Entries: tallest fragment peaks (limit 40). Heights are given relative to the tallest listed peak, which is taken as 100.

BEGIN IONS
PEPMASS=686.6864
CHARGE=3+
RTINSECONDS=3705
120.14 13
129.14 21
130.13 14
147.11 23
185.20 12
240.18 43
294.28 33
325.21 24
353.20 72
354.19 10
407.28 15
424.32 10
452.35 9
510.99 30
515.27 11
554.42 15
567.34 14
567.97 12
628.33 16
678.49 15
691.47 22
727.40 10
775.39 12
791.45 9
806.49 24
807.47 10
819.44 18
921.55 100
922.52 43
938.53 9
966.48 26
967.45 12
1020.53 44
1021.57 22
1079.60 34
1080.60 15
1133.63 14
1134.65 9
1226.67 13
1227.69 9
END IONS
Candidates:
1) EQPPFVDLTQPAFYHIR | 60%
2) PSKEKITPEQIEEC[Carbamidomethyl]IEK | 20%
Neutral mass: 2057.037 Da
Fragment matches (best match): 120.14: imm(F) | 240.18: b2-H2O | 407.28: y3-H2O or b7 2+ | 452.35: b4 or y7 2+ | 806.49: y6 | 807.47: y6 isotope

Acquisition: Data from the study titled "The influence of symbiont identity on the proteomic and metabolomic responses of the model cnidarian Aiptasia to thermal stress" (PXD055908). In terms of species, the sample is from Exaiptasia diaphana. The sample: material: host tissue fraction (symbionts removed). Protease used: trypsin. Which instrument and fragmentation? Orbitrap Fusion Lumos and HCD. Fragment masses are of low resolution, good to about 0.5 m/z.